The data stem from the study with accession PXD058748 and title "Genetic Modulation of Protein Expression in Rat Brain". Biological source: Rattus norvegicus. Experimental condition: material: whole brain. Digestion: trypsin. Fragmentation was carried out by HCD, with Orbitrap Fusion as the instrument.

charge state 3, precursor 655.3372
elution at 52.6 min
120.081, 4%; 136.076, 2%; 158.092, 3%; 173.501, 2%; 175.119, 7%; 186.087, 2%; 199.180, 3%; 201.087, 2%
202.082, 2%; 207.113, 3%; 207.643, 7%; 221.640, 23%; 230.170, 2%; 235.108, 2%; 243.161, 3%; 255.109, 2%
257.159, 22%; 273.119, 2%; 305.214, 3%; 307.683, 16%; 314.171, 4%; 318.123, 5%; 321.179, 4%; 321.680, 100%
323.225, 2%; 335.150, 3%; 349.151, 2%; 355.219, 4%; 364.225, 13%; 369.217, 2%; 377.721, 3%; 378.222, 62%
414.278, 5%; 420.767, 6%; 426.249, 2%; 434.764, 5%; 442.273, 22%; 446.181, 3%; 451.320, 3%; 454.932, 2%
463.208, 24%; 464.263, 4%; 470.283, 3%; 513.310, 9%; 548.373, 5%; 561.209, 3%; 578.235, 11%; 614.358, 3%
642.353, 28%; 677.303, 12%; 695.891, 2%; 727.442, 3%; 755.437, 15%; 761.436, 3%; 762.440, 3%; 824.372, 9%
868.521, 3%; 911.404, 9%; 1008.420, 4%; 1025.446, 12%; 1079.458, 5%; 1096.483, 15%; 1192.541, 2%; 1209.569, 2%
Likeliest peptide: [TMTpro]-HAELIANSFVDQC[Carbamidomethyl]R - very strong, 99%
Mods: a TMTpro tag on the N-terminus and carbamidomethylation on C13
Molecular formula: C78[13C]7H135N23[15N]2O26S
Calculated mass: 1962.9906 Da
Error: -0.4 ppm
Share of listed intensity explained: 84%
Cleavages seen: 13 of 13
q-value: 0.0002
Taxon: Rattus norvegicus
Measured neutral mass: 1962.990 Da
Order not fixed by the main ion series: none
Identified fragments:
120.081 → immonium F
158.092 → y1-NH3
175.119 → y1
186.087 → int. AN
201.087 → int. AE
202.082 → int. NS
207.113 → int. SF-CO
221.640 → b1²⁺
235.108 → int. SF
255.109 → int. ANS-H2O
257.159 → b2²⁺
273.119 → int. ANS
305.214 → tag ion
314.171 → int. AEL
318.123 → y2-NH3
321.680 → b3²⁺
335.150 → y2
349.151 → int. NSF
369.217 → b4-H2O²⁺
378.222 → b4²⁺
414.278 → a1
434.764 → b5²⁺
442.273 → b1
446.181 → y3-NH3
463.208 → y3
470.283 → b6²⁺
513.310 → b2
561.209 → y4-NH3
578.235 → y4
614.358 → a3
642.353 → b3
677.303 → y5
727.442 → a4
755.437 → b4
824.372 → y6
868.521 → b5
911.404 → y7
1008.420 → y8-NH3
1025.446 → y8
1079.458 → y9-NH3
1096.483 → y9
1192.541 → y10-NH3
1209.569 → y10